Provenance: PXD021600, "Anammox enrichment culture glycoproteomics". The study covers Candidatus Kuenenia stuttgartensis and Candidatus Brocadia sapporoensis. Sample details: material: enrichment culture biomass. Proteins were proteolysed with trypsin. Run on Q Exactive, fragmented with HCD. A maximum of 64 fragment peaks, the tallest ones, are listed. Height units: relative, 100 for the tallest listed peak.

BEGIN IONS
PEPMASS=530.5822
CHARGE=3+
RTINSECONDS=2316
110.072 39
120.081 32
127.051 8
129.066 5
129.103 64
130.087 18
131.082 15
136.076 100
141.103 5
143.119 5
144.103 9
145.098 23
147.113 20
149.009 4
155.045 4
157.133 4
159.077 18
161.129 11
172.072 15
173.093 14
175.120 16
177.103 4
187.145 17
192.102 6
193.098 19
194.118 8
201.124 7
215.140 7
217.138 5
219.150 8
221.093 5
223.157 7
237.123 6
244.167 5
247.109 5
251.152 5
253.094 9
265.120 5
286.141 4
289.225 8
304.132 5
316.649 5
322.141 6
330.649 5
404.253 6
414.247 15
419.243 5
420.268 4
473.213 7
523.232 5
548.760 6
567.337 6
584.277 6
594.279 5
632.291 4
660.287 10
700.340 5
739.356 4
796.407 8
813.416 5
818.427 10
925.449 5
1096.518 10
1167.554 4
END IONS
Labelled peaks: immonium F = 120.08, y1-H2O+ = 129.10, y1-NH3+ = 130.09, a2+ = 131.08, immonium Y = 136.08, y1+ = 147.11, b2+ = 159.08, y2+ = 289.23, b3-H2O+ = 304.13, b3+ = 322.14, y3+ = 420.27, y9++ = 548.76, y4+ = 567.34, y10++ = 584.28, y6+ = 796.41, y7+ = 925.45, y9+ = 1096.52, y10+ = 1167.55
Sequences that fit: {"TGYTAGNENDFMK(me)K": 0.90}
Elemental formula: C68H104N18O24S
Calculated mass: 1588.7192 Da
Mass error: +3.5 ppm
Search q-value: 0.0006
Source protein: Nitrite oxidoreductase subunit A (narG, Q1PZD8)